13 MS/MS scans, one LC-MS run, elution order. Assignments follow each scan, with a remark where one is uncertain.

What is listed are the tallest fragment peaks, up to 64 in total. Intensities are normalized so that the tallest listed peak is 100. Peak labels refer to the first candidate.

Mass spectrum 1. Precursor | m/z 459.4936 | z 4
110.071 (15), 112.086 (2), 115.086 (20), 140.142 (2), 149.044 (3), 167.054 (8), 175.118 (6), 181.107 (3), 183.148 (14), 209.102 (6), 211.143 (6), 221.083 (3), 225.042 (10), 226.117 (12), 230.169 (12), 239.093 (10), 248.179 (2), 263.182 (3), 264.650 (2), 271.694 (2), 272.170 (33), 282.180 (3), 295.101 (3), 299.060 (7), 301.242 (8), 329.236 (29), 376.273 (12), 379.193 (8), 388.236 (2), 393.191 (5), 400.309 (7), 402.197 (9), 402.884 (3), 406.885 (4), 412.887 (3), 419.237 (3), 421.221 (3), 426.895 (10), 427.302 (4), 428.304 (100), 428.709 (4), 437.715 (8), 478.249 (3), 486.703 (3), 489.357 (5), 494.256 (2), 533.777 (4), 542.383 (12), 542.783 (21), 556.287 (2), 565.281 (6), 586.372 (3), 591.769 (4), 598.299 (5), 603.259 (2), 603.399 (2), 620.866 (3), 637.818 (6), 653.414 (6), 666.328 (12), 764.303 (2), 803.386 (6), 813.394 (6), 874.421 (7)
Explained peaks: 175.118 y(1) +R | 272.170 y(2) +P | 764.303 y(6) | 486.703 y(8)(2+) +AH | 591.769 y(10)(2+) +PI | 329.236 b(1) +(tmt)-V | 428.304 b(2) +V | 653.414 b(4) +PQ | 478.249 y(4)-H3PO4 | 565.281 y(5)-H3PO4 | 666.328 y(6)-H3PO4 | 803.386 y(7)-H3PO4 | 402.197 y(7)-H3PO4(2+) | 874.421 y(8)-H3PO4 | 437.715 y(8)-H3PO4(2+) | 494.256 y(9)-H3PO4(2+) | 542.783 y(10)-H3PO4(2+) | 301.242 a(1) | 400.309 a(2) | 181.107 AH-CO internal | 183.148 PI-CO internal | 209.102 AH internal | 211.143 PI internal | 226.117 PQ internal | 282.180 PIA internal | 419.237 PIAH internal | 110.071 immonium H | 112.086 immonium R-NH3 | 230.169 tag ion
Plausible peptides:
1) (tmt)-VVPQPIAHTSHS(ph)PR (90%)
2) (tmt)-VVPQPIAHTS(ph)HSPR (5%)
The site of the modification is ambiguous.
Molecular formula: C75[13C]4H129N23[15N]O24P
Protein match: Histone deacetylase complex subunit SAP130a (sap130a, F1REK0)
Taxon: Danio rerio

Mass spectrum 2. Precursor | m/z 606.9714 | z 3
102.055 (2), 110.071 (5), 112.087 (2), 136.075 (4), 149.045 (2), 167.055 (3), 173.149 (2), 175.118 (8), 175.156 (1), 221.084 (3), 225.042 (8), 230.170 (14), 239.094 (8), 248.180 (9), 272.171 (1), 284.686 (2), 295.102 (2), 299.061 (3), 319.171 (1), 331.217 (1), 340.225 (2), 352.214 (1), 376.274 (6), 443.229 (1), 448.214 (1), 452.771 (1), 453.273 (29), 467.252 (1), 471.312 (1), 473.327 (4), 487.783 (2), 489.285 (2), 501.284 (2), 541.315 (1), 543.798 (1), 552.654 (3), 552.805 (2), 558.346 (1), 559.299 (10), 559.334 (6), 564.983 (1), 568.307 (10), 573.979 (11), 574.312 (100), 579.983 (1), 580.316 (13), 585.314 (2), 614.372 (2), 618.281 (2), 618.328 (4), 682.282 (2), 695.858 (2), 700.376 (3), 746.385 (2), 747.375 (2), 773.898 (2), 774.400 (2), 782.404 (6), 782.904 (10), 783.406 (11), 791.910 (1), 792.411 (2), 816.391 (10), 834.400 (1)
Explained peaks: 175.118 y(1) +R | 340.225 y(3)(2+) +K(tmt)F | 453.273 y(5)(2+) +PE | 331.217 b(1) +(tmt)-T | 489.285 b(3) +GT | 618.328 b(4) +E | 747.375 b(5) +E | 487.783 y(6)-H3PO4(2+) | 695.858 y(10)-H3PO4(2+) | 816.391 b(6)-H3PO4 | 700.376 b(9)-H3PO4(2+) | 574.312 precursor-H3PO4(3+) | 102.055 immonium E | 112.087 immonium R-NH3 | 230.170 tag ion
Plausible peptides:
1) (tmt)-TGTEES(ph)PEK(tmt)FR (99%)
Molecular formula: C70[13C]8H126N17[15N]2O28P
Protein match: Microtubule-associated protein 1S (map1sa, A0A8M9PDQ3)
Taxon: Danio rerio

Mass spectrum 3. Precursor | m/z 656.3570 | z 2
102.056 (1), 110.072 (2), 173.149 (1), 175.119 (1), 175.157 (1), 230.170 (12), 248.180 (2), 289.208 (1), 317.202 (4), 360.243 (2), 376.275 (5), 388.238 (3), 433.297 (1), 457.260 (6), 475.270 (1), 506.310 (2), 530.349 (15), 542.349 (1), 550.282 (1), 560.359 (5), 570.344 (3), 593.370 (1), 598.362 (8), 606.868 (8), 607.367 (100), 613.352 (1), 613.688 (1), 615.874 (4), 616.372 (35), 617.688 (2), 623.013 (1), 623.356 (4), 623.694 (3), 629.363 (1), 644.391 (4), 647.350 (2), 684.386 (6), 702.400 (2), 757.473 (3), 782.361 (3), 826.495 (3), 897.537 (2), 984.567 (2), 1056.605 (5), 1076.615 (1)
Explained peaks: 376.275 y(1) +K(tmt) | 433.297 y(2) +G | 530.349 y(3) +P | 644.391 y(4) +N | 757.473 y(5) +L | 317.202 b(1) +(tmt)-S | 388.238 b(2) +A | 782.361 b(5) +S(ph)LN | 826.495 y(6)-H3PO4 | 897.537 y(7)-H3PO4 | 457.260 b(3)-H3PO4 | 570.344 b(4)-H3PO4 | 684.386 b(5)-H3PO4 | 289.208 a(1) | 360.243 a(2) | 607.367 precursor-H3PO4(2+) | 647.350 precursor-H2O(2+) | 230.170 tag ion
Plausible peptides:
1) (tmt)-SAS(ph)LNPGK(tmt) (99%)
Molecular formula: C48[13C]8H97N12[15N]2O19P
Protein match: Palmdelphin isoform X1 (palmdb, A0A8M2B9Y0)
Taxon: Danio rerio

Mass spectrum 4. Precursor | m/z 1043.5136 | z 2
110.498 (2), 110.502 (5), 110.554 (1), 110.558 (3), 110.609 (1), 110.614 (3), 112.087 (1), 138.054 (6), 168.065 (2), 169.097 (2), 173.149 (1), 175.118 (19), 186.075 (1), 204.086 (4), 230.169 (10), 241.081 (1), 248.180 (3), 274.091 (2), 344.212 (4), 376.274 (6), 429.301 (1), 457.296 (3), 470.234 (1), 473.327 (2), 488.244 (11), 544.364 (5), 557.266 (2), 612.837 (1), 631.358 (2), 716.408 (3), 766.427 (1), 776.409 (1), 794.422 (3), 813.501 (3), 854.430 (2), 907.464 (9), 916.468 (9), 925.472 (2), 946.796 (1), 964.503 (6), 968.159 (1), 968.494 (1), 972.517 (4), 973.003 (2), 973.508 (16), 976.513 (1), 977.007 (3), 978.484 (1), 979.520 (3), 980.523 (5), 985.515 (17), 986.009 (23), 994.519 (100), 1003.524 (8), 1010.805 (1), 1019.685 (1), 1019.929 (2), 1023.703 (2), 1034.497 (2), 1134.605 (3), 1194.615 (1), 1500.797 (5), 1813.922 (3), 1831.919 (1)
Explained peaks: 175.118 y(1) +R | 488.244 y(4) +PTD | 344.212 b(1) +(tmt)-N | 457.296 b(2) +L | 631.358 b(4) +SS | 794.422 b(5) +Y | 1134.605 b(8) +PSR | 470.234 y(4)-H2O | 557.266 y(5)-H3PO4 | 854.430 y(8)-H3PO4 | 1194.615 y(11)-H3PO4 | 776.409 b(5)-H2O | 1500.797 b(12)-H3PO4 | 1813.922 b(15)-H3PO4 | 907.464 b(15)-H3PO4(2+) | 429.301 a(2) | 766.427 a(5) | 994.519 precursor-H3PO4(2+) | 1034.497 precursor-H2O(2+) | 112.087 immonium R-NH3 | 230.169 tag ion
Plausible peptides:
1) (tmt)-NLSSYPSRPTVS(ph)PTDR (95%)
Molecular formula: C83[13C]4H142N24[15N]O32P
Protein match: Msx2-interacting protein (si:ch1073-335m2.2, F1Q618)
Taxon: Danio rerio

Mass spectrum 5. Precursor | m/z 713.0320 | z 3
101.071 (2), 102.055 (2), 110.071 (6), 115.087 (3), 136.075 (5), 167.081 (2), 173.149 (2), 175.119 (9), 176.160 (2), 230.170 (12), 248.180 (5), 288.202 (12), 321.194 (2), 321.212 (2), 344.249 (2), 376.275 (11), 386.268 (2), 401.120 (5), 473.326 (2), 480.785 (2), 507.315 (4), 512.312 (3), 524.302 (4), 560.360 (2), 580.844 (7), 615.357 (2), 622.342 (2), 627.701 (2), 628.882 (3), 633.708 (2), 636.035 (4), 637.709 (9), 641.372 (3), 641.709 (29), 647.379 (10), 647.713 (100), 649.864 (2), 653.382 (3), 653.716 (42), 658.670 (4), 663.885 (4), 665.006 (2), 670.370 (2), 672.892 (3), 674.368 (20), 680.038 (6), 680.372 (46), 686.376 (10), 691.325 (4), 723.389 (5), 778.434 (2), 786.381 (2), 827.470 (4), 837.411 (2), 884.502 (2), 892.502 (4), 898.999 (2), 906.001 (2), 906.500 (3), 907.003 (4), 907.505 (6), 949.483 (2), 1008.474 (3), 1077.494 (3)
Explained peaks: 175.119 y(1) +R | 288.202 y(2) +L | 480.785 y(6)(2+) | 524.302 y(7)(2+) +S | 580.844 y(8)(2+) +L | 386.268 b(1) +(tmt)-R | 615.357 y(9)-H3PO4(2+) | 512.312 b(3)-H3PO4 | 680.372 precursor-H3PO4(3+) | 102.055 immonium E | 230.170 tag ion
Plausible peptides:
1) (tmt)-RGS(ph)ISS(ph)LSGK(tmt)EELR (50%)
2) (tmt)-RGSIS(ph)S(ph)LSGK(tmt)EELR (35%)
3) (tmt)-RGS(ph)IS(ph)SLSGK(tmt)EELR (5%)
The site of the modification is ambiguous.
Protein match: Pleckstrin homology-like domain family B member 2 isoform X1 (phldb2a, A0AC58GN56)
Taxon: Danio rerio

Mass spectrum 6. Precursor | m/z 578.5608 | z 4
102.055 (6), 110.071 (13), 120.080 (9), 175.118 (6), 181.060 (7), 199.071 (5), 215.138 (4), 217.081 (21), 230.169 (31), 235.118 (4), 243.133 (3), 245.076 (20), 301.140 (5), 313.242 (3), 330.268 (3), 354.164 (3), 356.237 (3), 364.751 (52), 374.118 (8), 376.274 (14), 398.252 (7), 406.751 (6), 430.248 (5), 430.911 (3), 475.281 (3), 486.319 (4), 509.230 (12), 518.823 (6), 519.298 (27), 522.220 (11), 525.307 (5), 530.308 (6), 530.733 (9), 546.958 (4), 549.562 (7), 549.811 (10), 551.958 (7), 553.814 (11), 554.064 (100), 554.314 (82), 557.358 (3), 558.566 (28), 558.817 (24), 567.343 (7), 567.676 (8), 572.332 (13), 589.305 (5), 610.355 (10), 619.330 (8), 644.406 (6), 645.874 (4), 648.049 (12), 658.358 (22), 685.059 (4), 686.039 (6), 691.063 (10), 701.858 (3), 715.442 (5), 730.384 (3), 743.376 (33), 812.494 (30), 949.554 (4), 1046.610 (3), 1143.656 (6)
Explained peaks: 376.274 y(1) +K(tmt) | 364.751 y(4)(2+) +PVR | 430.911 y(8)(3+) | 551.958 y(11)(3+) +TFD | 430.248 b(2) +(tmt)-EA | 658.358 b(4) +LD | 589.305 b(8)(2+) | 701.858 b(10)(2+) +PQ | 356.237 y(4)-NH3(2+) | 518.823 y(7)-H3PO4(2+) | 743.376 b(11)-H3PO4(2+) | 554.064 precursor-H3PO4(4+) | 102.055 immonium E | 120.080 immonium F | 230.169 tag ion | 554.314 precursor-H3PO4(4+) M+1
Plausible peptides:
1) (tmt)-EALDTFDRPQT(ph)PVRK(tmt) (99%)
Molecular formula: C93[13C]8H166N25[15N]2O32P
Protein match: TP53-binding protein 1 (tp53bp1, A0A8M6Z753)
Taxon: Danio rerio

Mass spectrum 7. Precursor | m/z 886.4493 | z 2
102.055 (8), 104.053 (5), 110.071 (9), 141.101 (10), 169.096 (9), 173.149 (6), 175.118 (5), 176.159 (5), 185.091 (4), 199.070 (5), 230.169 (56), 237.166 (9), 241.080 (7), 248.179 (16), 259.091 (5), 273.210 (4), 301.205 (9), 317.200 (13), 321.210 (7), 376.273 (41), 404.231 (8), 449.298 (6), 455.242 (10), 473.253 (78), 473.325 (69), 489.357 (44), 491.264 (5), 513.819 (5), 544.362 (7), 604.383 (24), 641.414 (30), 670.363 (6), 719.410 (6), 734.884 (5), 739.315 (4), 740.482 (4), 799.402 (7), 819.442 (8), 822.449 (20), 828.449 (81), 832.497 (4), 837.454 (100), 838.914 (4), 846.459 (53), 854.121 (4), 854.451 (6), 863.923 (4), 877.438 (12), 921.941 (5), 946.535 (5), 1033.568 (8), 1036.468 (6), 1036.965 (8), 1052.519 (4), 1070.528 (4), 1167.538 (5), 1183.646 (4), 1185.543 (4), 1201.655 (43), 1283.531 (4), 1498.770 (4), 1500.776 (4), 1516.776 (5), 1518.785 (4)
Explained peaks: 376.273 y(1) +K(tmt) | 489.357 y(2) +L | 604.383 y(3) +D | 719.410 y(4) +D | 832.497 y(5) +L | 946.535 y(6) +N | 1033.568 y(7) +S | 1201.655 y(9) +PA | 317.200 b(1) +(tmt)-S | 404.231 b(2) +S | 739.315 b(5) +S(ph)PA | 1283.531 b(10) | 1183.646 y(9)-H2O | 473.253 b(3)-H3PO4 | 1070.528 b(9)-H3PO4 | 1185.543 b(10)-H3PO4 | 837.454 precursor-H3PO4(2+) | 877.438 precursor-H2O(2+) | 141.101 PA-CO internal | 169.096 PA internal | 230.169 tag ion
Plausible peptides:
1) (tmt)-SSS(ph)PASNLDDLK(tmt) (99%)
Molecular formula: C66[13C]8H125N16[15N]2O29P
Protein match: Cytoskeleton-associated protein 5 isoform X1 (ckap5, A0AC58IV72)
Taxon: Danio rerio

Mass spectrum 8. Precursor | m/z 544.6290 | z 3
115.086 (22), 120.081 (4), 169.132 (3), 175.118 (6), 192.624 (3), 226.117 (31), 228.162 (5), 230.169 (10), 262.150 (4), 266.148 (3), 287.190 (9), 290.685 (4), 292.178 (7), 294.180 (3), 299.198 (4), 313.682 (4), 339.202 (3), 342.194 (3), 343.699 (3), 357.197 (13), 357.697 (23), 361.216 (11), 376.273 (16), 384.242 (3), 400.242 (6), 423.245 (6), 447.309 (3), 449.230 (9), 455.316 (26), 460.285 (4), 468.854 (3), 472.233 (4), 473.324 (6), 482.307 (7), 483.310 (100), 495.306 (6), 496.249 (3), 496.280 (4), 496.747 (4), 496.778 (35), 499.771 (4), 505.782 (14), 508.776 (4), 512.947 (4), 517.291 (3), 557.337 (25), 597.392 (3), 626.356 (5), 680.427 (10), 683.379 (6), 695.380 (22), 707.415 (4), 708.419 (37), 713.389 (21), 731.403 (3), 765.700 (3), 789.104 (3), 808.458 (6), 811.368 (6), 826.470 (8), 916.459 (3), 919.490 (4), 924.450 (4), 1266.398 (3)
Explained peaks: 175.118 y(1) +R | 262.150 y(2) +S | 361.216 y(3) +V | 460.285 y(4) +V | 557.337 y(5) +P | 811.368 y(7) +SS(ph) | 924.450 y(8) +L | 449.230 y(12)(3+) | 287.190 b(1) +(tmt)-G | 384.242 b(2) +P | 483.310 b(3) +V | 708.419 b(5) +PQ | 626.356 y(6)-H3PO4 | 313.682 y(6)-H3PO4(2+) | 713.389 y(7)-H3PO4 | 357.197 y(7)-H3PO4(2+) | 826.470 y(8)-H3PO4 | 455.316 a(3) | 680.427 a(5) | 226.117 PQ internal | 294.180 PVP internal | 339.202 PQL internal | 230.169 tag ion
Plausible peptides:
1) (tmt)-GPVPQLSS(ph)PVVSR (99%)
Molecular formula: C66[13C]4H120N18[15N]O23P
Protein match: Multiple PDZ domain protein isoform X1 (mpdz, A0AC58G1X8)
Taxon: Danio rerio

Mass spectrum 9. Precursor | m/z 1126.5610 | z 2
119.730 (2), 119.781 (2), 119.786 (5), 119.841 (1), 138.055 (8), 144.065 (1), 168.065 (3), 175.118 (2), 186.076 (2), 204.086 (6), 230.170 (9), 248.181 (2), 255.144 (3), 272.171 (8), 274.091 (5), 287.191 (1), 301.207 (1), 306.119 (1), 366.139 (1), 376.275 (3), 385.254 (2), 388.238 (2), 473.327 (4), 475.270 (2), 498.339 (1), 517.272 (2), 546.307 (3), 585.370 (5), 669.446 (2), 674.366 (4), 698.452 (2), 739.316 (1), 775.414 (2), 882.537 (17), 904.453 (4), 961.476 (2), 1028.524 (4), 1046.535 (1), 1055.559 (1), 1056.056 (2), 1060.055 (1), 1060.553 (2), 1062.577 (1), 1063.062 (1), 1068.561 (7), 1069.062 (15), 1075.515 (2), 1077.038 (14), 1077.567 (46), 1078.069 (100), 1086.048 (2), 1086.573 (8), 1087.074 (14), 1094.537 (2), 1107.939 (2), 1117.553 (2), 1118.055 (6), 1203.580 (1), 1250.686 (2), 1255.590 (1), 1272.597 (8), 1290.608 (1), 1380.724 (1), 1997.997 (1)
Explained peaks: 175.118 y(1) +R | 272.171 y(2) +P | 385.254 y(3) +L | 498.339 y(4) +L | 585.370 y(5) +S | 698.452 y(6) +L | 882.537 y(8) +PS | 287.191 b(1) +(tmt)-G | 388.238 b(2) +T | 475.270 b(3) +S | 546.307 b(4) +A | 674.366 b(5) +Q | 775.414 b(6) +T | 904.453 b(7) +E | 961.476 b(8) +G | 1075.515 b(9) +N | 1203.580 b(10) +Q | 255.144 y(2)-NH3 | 1250.686 y(12)-H3PO4 | 1272.597 b(11)-H3PO4 | 1077.567 precursor-H3PO4(2+) | 1117.553 precursor-H2O(2+) | 230.170 tag ion | 1078.069 precursor-H3PO4(2+) M+1 | 1118.055 precursor-H2O(2+) M+1
Plausible peptides:
1) (tmt)-GTSAQTEGNQS(ph)PSLSLLPR (98%)
Molecular formula: C88[13C]4H156N26[15N]O36P
Protein match: Rho guanine nucleotide exchange factor 18 isoform X1 (arhgef18b, A0AB32TGC8)
Taxon: Danio rerio

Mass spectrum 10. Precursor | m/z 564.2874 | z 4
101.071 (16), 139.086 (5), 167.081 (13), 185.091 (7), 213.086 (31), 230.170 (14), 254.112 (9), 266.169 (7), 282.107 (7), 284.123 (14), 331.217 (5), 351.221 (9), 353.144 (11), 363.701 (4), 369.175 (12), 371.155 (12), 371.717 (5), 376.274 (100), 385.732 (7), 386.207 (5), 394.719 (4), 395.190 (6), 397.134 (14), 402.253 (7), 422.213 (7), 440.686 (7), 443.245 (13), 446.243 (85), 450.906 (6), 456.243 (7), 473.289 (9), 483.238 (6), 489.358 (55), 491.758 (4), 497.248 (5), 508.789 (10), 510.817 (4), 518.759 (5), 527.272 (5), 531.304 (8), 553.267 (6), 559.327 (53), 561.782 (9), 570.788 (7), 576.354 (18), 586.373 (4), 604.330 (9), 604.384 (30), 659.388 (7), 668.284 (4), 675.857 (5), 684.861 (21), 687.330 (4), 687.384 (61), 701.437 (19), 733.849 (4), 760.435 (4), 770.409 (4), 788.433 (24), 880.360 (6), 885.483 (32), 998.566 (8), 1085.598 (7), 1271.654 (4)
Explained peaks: 376.274 y(1) +K(tmt) | 489.358 y(2) +L | 604.384 y(3) +D | 701.437 y(4) +P | 351.221 y(4)(2+) | 733.849 y(11)(2+) | 331.217 b(1) +(tmt)-T | 446.243 b(2) +D | 559.327 b(3) +I | 687.384 b(4) +Q | 788.433 b(5) +T | 885.483 b(6) +P | 1271.654 b(10) | 586.373 y(3)-H2O | 385.732 y(5)-H3PO4(2+) | 443.245 y(6)-H3PO4(2+) | 998.566 y(7)-H3PO4 | 1085.598 y(8)-H3PO4 | 684.861 y(11)-H3PO4(2+) | 659.388 a(4) | 760.435 a(5) | 185.091 PD-CO internal | 213.086 PD internal | 284.123 PDA internal | 371.155 PDAS internal | 101.071 immonium Q | 230.170 tag ion
Plausible peptides:
1) (tmt)-TDIQTPDASLDS(ph)PDLK(tmt) (90%)
2) (tmt)-TDIQTPDAS(ph)LDSPDLK(tmt) (5%)
The site of the modification is ambiguous.
Molecular formula: C88[13C]8H159N20[15N]2O37P
Protein match: AHNAK nucleoprotein (ahnak, F1QZ50)
Taxon: Danio rerio

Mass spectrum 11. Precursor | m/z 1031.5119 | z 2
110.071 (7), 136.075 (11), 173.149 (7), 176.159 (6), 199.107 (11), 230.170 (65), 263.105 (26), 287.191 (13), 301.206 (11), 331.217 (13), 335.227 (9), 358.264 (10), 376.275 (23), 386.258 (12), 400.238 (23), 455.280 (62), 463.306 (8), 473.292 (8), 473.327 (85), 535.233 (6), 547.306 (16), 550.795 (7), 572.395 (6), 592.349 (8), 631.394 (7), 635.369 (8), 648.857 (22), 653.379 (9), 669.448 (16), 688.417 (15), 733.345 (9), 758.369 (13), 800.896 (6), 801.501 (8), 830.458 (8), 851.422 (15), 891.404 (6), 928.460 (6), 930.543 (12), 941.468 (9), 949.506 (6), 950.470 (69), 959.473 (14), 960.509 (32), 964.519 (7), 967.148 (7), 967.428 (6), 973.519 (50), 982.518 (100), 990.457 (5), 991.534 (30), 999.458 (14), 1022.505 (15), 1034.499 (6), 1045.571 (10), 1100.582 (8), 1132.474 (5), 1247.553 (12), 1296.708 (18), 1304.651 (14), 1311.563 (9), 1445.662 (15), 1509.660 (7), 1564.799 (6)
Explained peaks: 376.275 y(1) +K(tmt) | 473.327 y(2) +P | 631.394 y(4) +GT | 688.417 y(5) +G | 801.501 y(6) +L | 930.543 y(7) +E | 1045.571 y(8) +D | 1304.651 y(11) +GSD | 1564.799 y(13) +FI | 331.217 b(1) +(tmt)-T | 758.369 b(4) +S(ph)FI | 1132.474 b(8) | 358.264 y(1)-H2O | 400.238 b(2)-H3PO4 | 547.306 b(3)-H3PO4 | 1034.499 b(8)-H3PO4 | 982.518 precursor-H3PO4(2+) | 1022.505 precursor-H2O(2+) | 230.170 tag ion
Plausible peptides:
1) (tmt)-TS(ph)FIGSDDELGGTPK(tmt) (99%)
Molecular formula: C81[13C]8H143N18[15N]2O33P
Protein match: Rho GTPase-activating protein 35 (arhgap35a, E7F8G5)
Taxon: Danio rerio

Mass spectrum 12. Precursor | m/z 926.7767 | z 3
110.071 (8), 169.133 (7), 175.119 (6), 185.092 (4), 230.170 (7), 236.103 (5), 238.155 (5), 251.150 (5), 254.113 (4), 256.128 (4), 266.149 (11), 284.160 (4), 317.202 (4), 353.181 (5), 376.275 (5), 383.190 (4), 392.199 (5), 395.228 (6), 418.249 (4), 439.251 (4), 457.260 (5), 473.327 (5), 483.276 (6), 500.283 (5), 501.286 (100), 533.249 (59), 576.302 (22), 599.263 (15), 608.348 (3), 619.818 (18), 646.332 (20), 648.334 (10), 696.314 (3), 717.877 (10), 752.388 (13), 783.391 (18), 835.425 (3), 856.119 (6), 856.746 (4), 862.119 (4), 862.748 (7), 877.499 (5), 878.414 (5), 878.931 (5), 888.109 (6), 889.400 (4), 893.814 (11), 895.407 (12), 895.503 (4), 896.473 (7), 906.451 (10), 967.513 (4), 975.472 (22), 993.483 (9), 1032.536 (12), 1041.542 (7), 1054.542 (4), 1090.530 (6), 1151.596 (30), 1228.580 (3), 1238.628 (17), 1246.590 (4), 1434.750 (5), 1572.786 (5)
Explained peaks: 175.119 y(1) +R | 533.249 y(4) +PTC(cam) | 646.332 y(5) +L | 783.391 y(6) +H | 392.199 y(6)(2+) | 896.473 y(7) +L | 967.513 y(8) +A | 1054.542 y(9) +S | 1151.596 y(10) +P | 576.302 y(10)(2+) | 1238.628 y(11) +S | 619.818 y(11)(2+) | 1434.750 y(13) +PV | 717.877 y(13)(2+) | 317.202 b(1) +(tmt)-S | 418.249 b(2) +T | 599.263 b(3) +T(ph) | 696.314 b(4) +P | 906.451 b(6) +PL | 993.483 b(7) +S | 1090.530 b(8) +P | 383.190 y(6)-H2O(2+) | 752.388 y(14)-H3PO4(2+) | 1041.542 y(20)-H3PO4(2+) | 501.286 b(3)-H3PO4 | 895.503 b(7)-H3PO4 | 975.472 b(7)-H2O | 1246.590 b(10)-H3PO4 | 185.092 SP internal | 251.150 LH internal | 256.128 PSA internal | 266.149 PVS-H2O internal | 284.160 PVS internal | 395.228 PPLS internal | 110.071 immonium H | 230.170 tag ion
Plausible peptides:
1) (tmt)-STT(ph)PPLSPSS(ph)PVSPSALHLPTC(cam)R (95%)
Molecular formula: C111[13C]4H191N30[15N]O42P2S
Protein match: Calcium-regulated heat-stable protein 1 (carhsp1, A0A8M1PFD0)
Taxon: Danio rerio

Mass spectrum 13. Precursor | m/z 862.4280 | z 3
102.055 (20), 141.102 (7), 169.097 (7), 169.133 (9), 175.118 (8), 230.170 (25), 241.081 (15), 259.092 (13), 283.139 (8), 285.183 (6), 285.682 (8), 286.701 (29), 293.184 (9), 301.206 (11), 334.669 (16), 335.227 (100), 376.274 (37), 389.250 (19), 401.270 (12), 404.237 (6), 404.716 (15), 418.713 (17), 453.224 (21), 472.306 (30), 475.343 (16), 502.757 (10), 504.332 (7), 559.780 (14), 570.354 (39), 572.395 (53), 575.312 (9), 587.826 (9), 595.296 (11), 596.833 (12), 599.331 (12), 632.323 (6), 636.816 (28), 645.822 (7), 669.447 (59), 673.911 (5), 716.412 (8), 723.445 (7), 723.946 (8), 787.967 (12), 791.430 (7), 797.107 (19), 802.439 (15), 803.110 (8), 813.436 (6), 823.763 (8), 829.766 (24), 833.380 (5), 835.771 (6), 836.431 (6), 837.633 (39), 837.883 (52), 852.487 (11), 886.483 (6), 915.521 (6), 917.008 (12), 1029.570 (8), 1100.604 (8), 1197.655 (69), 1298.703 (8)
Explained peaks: 175.118 y(1) +R | 389.250 y(3) +LT | 575.312 y(5) +AD | 802.439 y(7) +NI | 915.521 y(8) +I | 1029.570 y(9) +N | 1100.604 y(10) +A | 1197.655 y(11) +P | 599.331 y(11)(2+) | 1298.703 y(12) +T | 334.669 b(3)(2+) +(tmt)-TRT(ph) | 418.713 b(5)(2+) +PA | 570.354 b(3)-H3PO4 | 285.682 b(3)-H3PO4(2+) | 453.224 b(6)-H3PO4(2+) | 502.757 b(7)-H3PO4(2+) | 559.780 b(8)-H3PO4(2+) | 595.296 b(9)-H3PO4(2+) | 645.822 b(10)-H3PO4(2+) | 829.766 precursor-H3PO4(3+) | 283.139 PAN internal | 230.170 tag ion
Plausible peptides:
1) (tmt)-TRT(ph)PAS(ph)VNATPANINIADLTR (70%)
2) (tmt)-T(ph)RTPAS(ph)VNATPANINIADLTR (30%)
The site of the modification is ambiguous.
Protein match: Transcription elongation factor SPT6 (supt6h, Q8UVK2)
Taxon: Danio rerio

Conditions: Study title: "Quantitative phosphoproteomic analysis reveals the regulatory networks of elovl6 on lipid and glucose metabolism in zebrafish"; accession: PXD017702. The analysed material came from Danio rerio. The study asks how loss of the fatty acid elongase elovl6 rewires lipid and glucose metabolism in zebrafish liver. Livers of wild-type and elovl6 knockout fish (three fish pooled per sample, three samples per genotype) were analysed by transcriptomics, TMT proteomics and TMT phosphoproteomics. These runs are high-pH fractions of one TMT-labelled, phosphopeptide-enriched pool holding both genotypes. The sample: material: liver; extract: IMAC phosphopeptide enrichment; tmt mix: wild type and elovl6 knockout livers. The sample was digested using trypsin. Instrument: Q Exactive Plus (fragmentation by HCD).